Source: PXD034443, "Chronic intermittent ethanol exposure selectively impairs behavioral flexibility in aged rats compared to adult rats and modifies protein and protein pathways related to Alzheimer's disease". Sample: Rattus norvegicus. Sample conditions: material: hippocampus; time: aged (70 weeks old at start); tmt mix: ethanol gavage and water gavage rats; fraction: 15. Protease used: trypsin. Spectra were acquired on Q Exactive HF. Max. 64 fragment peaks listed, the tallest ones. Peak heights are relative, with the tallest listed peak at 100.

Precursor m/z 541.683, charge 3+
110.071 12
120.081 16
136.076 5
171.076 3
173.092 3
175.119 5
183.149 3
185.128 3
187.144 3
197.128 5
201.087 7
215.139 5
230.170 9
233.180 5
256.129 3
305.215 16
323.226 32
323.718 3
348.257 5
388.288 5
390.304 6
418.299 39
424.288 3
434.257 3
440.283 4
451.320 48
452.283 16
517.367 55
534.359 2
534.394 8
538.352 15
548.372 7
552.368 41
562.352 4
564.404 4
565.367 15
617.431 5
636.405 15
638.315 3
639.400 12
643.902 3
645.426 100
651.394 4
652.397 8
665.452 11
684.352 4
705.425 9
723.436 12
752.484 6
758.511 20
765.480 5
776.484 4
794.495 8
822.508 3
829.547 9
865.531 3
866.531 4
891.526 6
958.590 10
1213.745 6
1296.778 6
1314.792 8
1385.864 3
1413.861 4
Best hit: [TMTpro]-LVQIAELTK[TMTpro] (prob. 99%)
Mods: a TMTpro tag on the N-terminus and a TMTpro tag on K9
Theoretical neutral mass: 1622.0264 Da
Protein: Glia maturation factor gamma (Gmfg, Q80T18)
Position in protein: 111-119
Species: Rattus norvegicus
Order not shown by the fragments: none
Peak identities: [(173.092, "internal-AE-28"), (185.128, "internal-IA"), (187.144, "internal-LT-28"), (197.128, "internal-LT-18"), (201.087, "internal-AE"), (215.139, "internal-LT"), (305.215, "cleaved tag"), (390.304, "a_1"), (418.299, "b_1"), (451.320, "y_1"), (517.367, "b_2"), (534.359, "y_2-18"), (552.368, "y_2"), (617.431, "a_3"), (645.426, "b_3"), (665.452, "y_3"), (758.511, "b_4"), (776.484, "y_4-18"), (794.495, "y_4"), (829.547, "b_5"), (865.531, "y_5"), (958.590, "b_6")]